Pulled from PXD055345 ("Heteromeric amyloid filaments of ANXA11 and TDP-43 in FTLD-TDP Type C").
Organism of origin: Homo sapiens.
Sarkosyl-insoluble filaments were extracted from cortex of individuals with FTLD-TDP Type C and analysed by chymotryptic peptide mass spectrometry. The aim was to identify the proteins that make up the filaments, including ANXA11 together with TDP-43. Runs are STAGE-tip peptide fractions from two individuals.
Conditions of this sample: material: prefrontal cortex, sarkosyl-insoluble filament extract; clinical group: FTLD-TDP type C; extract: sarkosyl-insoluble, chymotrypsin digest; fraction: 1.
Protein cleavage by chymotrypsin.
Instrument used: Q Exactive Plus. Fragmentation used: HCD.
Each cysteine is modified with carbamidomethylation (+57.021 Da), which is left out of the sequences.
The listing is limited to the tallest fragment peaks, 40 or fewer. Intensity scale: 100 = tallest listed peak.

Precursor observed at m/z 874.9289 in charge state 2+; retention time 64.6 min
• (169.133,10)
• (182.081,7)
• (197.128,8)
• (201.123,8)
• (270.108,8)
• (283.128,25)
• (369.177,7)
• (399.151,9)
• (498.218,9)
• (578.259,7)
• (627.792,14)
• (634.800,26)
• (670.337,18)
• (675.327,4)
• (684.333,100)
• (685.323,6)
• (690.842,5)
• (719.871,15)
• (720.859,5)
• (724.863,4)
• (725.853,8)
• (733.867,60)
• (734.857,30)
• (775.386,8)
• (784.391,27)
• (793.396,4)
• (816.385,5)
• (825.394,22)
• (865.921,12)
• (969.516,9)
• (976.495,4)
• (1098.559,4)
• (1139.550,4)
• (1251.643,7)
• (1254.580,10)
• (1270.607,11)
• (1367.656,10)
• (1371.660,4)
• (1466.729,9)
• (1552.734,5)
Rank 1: VPGDEPREKMDLVTY (0.99)
Modified residues: none | Calculated monoisotopic mass: 1747.8451 Da | Precursor error: -1.1 ppm | Explained intensity: 72% | Bonds covered: 9 of 14 | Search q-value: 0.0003 | Organism: Homo sapiens | Order not fixed by the main ion series: G3-D4, P6-M10
Ion assignments: 169.133 [a(2)] | 182.081 [y(1)] | 197.128 [b(2)] | 201.123 [VT internal] | 270.108 [PGD internal] | 283.128 [y(2)] | 369.177 [b(4)] | 399.151 [PGDE internal] | 498.218 [b(5)] | 627.792 [b(11)++] | 675.327 [b(12)-H2O++] | 684.333 [b(12)++] | 690.842 [y(11)++] | 724.863 [b(13)-H2O++] | 733.867 [b(13)++] | 775.386 [b(14)-H2O++] | 784.391 [b(14)++] | 816.385 [y(14)-H2O++] | 825.394 [y(14)++] | 865.921 [precursor-H2O++] | 1139.550 [b(10)] | 1251.643 [y(10)] | 1254.580 [b(11)] | 1367.656 [b(12)] | 1466.729 [b(13)] | 1552.734 [y(13)]